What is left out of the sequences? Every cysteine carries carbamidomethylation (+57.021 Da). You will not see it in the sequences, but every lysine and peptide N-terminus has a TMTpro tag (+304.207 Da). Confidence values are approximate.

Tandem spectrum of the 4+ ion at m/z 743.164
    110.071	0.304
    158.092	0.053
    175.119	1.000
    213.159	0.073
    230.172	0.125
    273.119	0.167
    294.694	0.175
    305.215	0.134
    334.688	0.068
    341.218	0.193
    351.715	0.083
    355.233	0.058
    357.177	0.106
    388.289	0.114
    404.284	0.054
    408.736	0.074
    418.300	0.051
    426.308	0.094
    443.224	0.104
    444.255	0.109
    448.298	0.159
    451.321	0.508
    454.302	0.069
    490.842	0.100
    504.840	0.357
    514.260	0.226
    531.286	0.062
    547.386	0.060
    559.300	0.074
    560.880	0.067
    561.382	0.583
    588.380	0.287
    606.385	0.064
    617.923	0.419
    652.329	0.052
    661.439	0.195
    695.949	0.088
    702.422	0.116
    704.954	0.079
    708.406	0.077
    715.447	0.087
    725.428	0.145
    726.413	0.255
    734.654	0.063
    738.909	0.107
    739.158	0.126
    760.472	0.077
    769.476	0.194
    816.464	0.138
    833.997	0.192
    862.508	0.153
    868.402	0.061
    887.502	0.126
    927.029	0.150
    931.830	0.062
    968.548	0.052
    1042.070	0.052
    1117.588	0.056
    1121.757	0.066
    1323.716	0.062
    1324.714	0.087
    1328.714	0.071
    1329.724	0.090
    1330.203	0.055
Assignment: KGTILISSEEGETEANNHK
Match confidence: 99%
Matched intensity: 57%
Bond coverage: 15 of 18
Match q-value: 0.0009
Species: Homo sapiens
Annotation:
| m/z | ion |
|---|---|
| 451.321 | y1 |
| 588.380 | y2 |
| 294.694 | y2(2+) |
| 702.422 | y3 |
| 351.715 | y3(2+) |
| 816.464 | y4 |
| 408.736 | y4(2+) |
| 887.502 | y5 |
| 444.255 | y5(2+) |
| 1117.588 | y7 |
| 559.300 | y7(2+) |
| 652.329 | y9(2+) |
| 868.402 | y13(2+) |
| 448.298 | b3(2+) |
| 504.840 | b4(2+) |
| 1121.757 | b5 |
| 561.382 | b5(2+) |
| 617.923 | b6(2+) |
| 661.439 | b7(2+) |
| 704.954 | b8(2+) |
| 769.476 | b9(2+) |
| 833.997 | b10(2+) |
| 862.508 | b11(2+) |
| 927.029 | b12(2+) |
| 1042.070 | b14(2+) |
| 695.949 | b8-H2O(2+) |
| 760.472 | b9-H2O(2+) |
| 968.548 | b13-H2O(2+) |
| 738.909 | precursor-NH3(4+) |
| 110.071 | Imm-H |
| 305.215 | cleaved tag |
| 739.158 | precursor-NH3(4+) iso1 |

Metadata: The sample under study is from Homo sapiens. Recorded for this sample: material: cells. The proteins had been digested by trypsin. Fragmented using HCD.